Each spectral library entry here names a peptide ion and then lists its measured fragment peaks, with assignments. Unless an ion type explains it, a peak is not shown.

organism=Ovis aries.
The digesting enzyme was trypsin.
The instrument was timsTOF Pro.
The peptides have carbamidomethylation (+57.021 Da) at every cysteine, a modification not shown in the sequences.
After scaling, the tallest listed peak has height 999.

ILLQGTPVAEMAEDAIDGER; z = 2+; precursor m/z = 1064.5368
400.221	158	internal LQGT
468.319	226	b4+
476.213	463	y4+
525.338	147	b5+
608.381	391	b6-H2O+
626.391	999	b6+
751.850	347	y14++
775.358	396	y7+
804.493	168	b8-H2O+
894.907	158	y17++
951.441	883	y18++
1007.987	144	y19++
1055.527	666	parent-H2O++
1106.472	165	y10+
1306.562	324	y12+
1502.688	808	y14+
1603.745	177	y15+
Assignment confidence: 99%